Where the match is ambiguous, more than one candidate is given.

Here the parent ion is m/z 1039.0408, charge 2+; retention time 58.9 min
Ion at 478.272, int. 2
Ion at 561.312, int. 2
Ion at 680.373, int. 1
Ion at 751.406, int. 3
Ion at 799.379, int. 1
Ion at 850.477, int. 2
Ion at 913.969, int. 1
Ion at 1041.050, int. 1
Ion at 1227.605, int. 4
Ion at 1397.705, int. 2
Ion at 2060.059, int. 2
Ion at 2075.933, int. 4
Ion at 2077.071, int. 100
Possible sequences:
#1 HIQVTTAVSDLLNSSHQAR, probability 90%
Modified residues: none; Theoretical neutral mass: 2076.0712 Da; Error: -2.0 ppm; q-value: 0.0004; Protein: Complement C3 (LOC106569365, A0A1S3LZ12); Position in protein: 412-430; Neutral mass: 2076.067 Da
Matched peaks:
799.379 y7
1227.605 y11
1397.705 y13
913.969 y17(2+)
478.272 b4
680.373 b6
751.406 b7
850.477 b8
561.312 b5-H2O
2077.071 parent

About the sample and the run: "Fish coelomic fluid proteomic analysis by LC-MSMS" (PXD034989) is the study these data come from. Proteins were subjected to digestion with trypsin. Spectra were acquired on timsTOF Pro.